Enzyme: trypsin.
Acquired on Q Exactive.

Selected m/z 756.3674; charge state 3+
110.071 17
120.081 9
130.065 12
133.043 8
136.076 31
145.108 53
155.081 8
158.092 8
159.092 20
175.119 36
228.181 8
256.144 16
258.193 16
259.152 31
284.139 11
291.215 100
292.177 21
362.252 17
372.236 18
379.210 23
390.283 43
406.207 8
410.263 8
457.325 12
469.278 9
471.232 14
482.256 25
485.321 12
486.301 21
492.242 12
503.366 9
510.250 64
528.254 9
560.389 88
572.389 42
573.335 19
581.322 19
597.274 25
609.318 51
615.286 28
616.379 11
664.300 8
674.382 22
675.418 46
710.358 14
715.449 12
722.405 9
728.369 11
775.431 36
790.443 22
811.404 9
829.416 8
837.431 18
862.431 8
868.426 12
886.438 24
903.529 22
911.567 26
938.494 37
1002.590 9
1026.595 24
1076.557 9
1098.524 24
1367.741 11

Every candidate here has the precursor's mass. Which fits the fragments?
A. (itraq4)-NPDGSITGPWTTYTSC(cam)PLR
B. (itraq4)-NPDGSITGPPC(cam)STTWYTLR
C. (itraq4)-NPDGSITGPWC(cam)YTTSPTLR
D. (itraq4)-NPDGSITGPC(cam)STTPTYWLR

(itraq4)-NPDGSITGPWC(cam)YTTSPTLR, candidate C. Number of matched b and y ions: 9 for A, 8 for B, 14 for C and 8 for D.

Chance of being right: 99%
Interpreted peaks:
133.043,imm C(cam)
136.076,imm Y
145.108,intact tag
158.092,y1-NH3
159.092,imm W
175.119,y1
259.152,b1
379.210,y7-H2O^2+
469.278,y4-NH3
471.232,b3
486.301,y4
528.254,b4
573.335,y5
597.274,b5-H2O
615.286,b5
674.382,y6
710.358,b6-H2O
728.369,b6
775.431,y7
811.404,b7-H2O
829.416,b7
868.426,b8-H2O
886.438,b8
938.494,y8
1098.524,y9